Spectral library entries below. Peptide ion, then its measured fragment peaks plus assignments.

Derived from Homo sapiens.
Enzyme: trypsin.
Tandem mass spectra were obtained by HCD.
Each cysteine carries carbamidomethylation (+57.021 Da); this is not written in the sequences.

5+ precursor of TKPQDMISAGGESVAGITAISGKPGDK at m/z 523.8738
101.071 18 (imm(Q))
102.055 37 (imm(E))
104.053 22 (imm(M))
120.081 42
129.066 26 (AG internal)
129.102 91 (y1-H2O+)
130.087 21 (y1-NH3+)
131.082 33 (SA-CO internal)
136.075 15
143.118 30 (VA-CO internal)
145.096 14 (TA-CO internal)
147.113 46 (y1+)
159.077 35 (SA internal)
159.113 22 (SV-CO internal)
171.113 19 (VA internal)
173.092 27 (TA internal)
173.128 18 (IS-CO internal)
187.071 29 (GE internal)
187.107 13 (SV internal)
197.128 12 (IT-H2O internal)
201.124 29 (IS internal)
215.139 17 (IT internal)
217.081 14 (ES internal)
230.150 29 (b2+)
240.098 25
244.092 20 (QD internal)
244.135 21
254.149 13
273.156 13 (SGK internal)
325.186 23 (y10+++)
341.145 36 (PQD internal)
343.197 20 (AGIT internal)
393.710 14
401.225 19 (y8++)
402.161 13
414.233 16
416.213 67 (y4+)
436.749 21 (y9++)
472.185 18 (PQDM internal)
479.260 21
479.881 15
487.272 78 (y10++)
515.256 17 (b10++)
517.909 14
544.308 13 (y5+)
564.315 13
570.284 20 (b5+)
572.324 64 (y12++)
601.330 36 (y6+)
607.841 100 (y13++)
616.838 23
688.364 95 (y7+)
700.883 19 (y15++)
701.315 37
733.369 13
801.451 50 (y8+)
802.440 20
814.411 17 (b7+)
822.434 13 (y18++)
822.922 15
860.424 14
872.489 37 (y9+)
973.534 40 (y10+)
974.522 19
Estimated confidence: firm

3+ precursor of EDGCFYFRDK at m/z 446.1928
101.071 3
102.055 10 (a1+)
106.050 6
120.081 100 (imm(F))
129.102 17 (y1-H2O+)
130.086 11 (y1-NH3+)
133.043 11 (imm(C(cam)))
133.086 12
136.076 52 (imm(Y))
139.050 4
147.113 18 (y1+)
155.081 4
172.072 5
176.094 3
177.115 3
181.061 22
187.108 8
190.065 3 (GC-CO internal)
199.071 13
201.033 6
201.123 4
203.066 5
209.056 4
216.134 4
218.059 14 (GC internal)
221.077 7
221.128 5
227.066 21 (b2-H2O+)
234.145 14
262.139 5 (y2+)
265.093 3
274.118 4
280.111 5
283.104 19
283.146 38 (FY-CO internal)
301.114 8
311.138 6 (FY internal)
353.111 4
359.029 8
360.029 12
361.025 4
364.151 3
364.690 21 (y5++)
381.214 6
418.241 8 (y3+)
437.213 6
438.224 32 (y6++)
452.251 9
509.726 5 (y7-NH3++)
518.239 10 (y7++)
521.692 3
546.750 16 (y8++)
548.289 4
557.296 4
563.284 7
565.309 31 (y4+)
571.316 4
581.292 24
600.276 6
604.262 4 (y9++)
728.372 26 (y5+)
744.356 16
747.343 4
875.440 16 (y6+)
Estimated confidence: firm

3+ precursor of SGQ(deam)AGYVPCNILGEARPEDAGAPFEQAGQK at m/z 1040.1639
120.082 3 (imm(F))
129.104 5 (y1-H2O+)
136.076 17 (imm(Y))
138.056 3
145.062 8 (b2+)
147.114 5 (y1+)
169.098 3 (AP internal)
175.121 3
201.088 9 (Q(deam)A internal)
258.112 4 (EQ internal)
273.121 3
274.104 14 (b3+)
291.080 3
292.130 10 (AGY internal)
332.194 4 (y3+)
345.143 8 (b4+)
363.203 4
366.141 3
374.172 4 (PFE internal)
384.153 20 (b5-H2O+)
392.147 8
402.167 8 (b5+)
403.160 4
403.234 7 (y4+)
456.212 11
463.182 4
485.220 4 (PCNI internal)
519.223 3
520.207 5
529.202 7
537.234 10 (a6+)
547.219 25 (b6-H2O+)
562.253 3
565.228 26 (b6+)
601.329 5
619.278 8
636.304 15 (a7+)
646.286 15 (b7-H2O+)
664.295 17 (b7+)
743.330 3 (b8-H2O+)
819.396 9
836.408 4 (y16++)
836.915 4 (y16++ isotope)
861.423 3
887.463 4
904.452 11 (y8+)
929.434 8 (y18++)
985.980 8 (y19++)
986.486 12 (y19++ isotope)
1016.507 3
1100.042 4
1103.544 9 (y11+)
1170.488 3
1219.571 4 (y23-NH3++)
1220.088 6
1227.818 4
1228.101 100 (y23++)
1230.074 24 (b24++)
1231.634 3
1277.631 15 (y24++)
1352.612 10
1388.653 11
1551.711 3
1552.717 7
Estimated confidence: firm

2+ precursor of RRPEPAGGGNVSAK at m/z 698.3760
110.072 2
129.103 8 (y1-H2O+)
130.087 3 (y1-NH3+)
147.113 8 (y1+)
175.119 2
185.127 3
198.904 2
198.915 3
218.150 6 (y2+)
254.161 2 (RP internal)
271.187 4
296.183 4 (b2-NH3+)
303.299 1
305.182 7 (y3+)
313.209 7 (b2+)
404.250 2 (y4+)
482.759 2
488.242 4 (b10-NH3++)
496.755 8 (b10++)
522.279 6 (b4-NH3+)
532.291 9
537.775 2 (b11-NH3++)
539.306 10 (b4+)
545.341 3
546.290 3 (b11++)
553.274 2
572.288 2
575.808 3
580.800 6 (b12-H2O++)
589.806 8 (b12++)
598.813 4
611.327 7 (y13-H2O++)
616.317 2 (b13-H2O++)
620.326 1 (y13++)
625.325 6 (b13++)
625.822 13
634.329 100
668.853 6
677.367 8
680.859 3
681.358 5
689.371 16
689.866 58 (parent-NH3++)
729.350 2
857.448 14 (y10+)
975.477 5 (b10-NH3+)
1046.550 3
1063.573 1
1074.541 3 (b11-NH3+)
1083.546 6 (y12+)
1161.582 2 (b12-NH3+)
1232.610 3 (b13-NH3+)
1239.642 1 (y13+)
1336.703 2
Estimated confidence: firm